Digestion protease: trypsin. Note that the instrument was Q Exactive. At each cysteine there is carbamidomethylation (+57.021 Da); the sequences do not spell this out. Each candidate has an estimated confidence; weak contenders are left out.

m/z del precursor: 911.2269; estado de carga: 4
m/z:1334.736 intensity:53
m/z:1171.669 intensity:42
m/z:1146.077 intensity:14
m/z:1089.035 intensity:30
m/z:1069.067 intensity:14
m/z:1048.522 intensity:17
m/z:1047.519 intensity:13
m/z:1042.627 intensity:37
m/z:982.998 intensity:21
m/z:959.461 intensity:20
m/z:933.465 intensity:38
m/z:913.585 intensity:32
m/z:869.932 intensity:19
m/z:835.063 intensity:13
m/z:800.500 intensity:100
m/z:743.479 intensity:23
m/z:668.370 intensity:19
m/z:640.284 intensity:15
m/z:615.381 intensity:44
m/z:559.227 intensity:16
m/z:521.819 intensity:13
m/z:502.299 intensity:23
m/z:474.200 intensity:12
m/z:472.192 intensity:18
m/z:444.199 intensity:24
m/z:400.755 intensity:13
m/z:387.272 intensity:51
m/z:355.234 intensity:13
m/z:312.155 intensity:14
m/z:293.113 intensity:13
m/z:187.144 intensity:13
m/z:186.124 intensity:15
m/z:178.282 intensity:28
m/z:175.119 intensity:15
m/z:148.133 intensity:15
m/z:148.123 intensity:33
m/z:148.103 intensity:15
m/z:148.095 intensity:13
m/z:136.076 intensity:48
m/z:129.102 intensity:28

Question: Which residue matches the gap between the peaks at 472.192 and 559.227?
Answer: The gap comes to 87.035. The residue that fits is serine (S), residue mass 87.032.

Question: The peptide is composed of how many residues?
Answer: Residue count: 32.

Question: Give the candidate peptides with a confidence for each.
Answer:
#1 GNYHSVSITINATHIEQVETLYEELGKIDIVR (firm)

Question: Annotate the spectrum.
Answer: 800.500 -> y7, 1334.736 -> y11, 387.272 -> y3, 136.076 -> imm Y, 615.381 -> y5, 1171.669 -> y10, 933.465 -> b17^2, 1042.627 -> y9, 913.585 -> y8, 1089.035 -> b20-H2O^2, 444.199 -> a4, 502.299 -> y4, 743.479 -> y6, 982.998 -> b18^2, 959.461 -> b9, 472.192 -> b4, 559.227 -> b5, 640.284 -> b6-H2O, 175.119 -> y1, 186.124 -> int GK, 1146.077 -> b21-NH3^2, 400.755 -> y7^2, 293.113 -> int YE, 1047.519 -> b19^2, 521.819 -> y9^2

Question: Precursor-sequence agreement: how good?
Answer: theoretical_mz=911.2257; error=+1.3 ppm.

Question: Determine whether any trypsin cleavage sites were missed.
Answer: Missed sites: 1, after K27.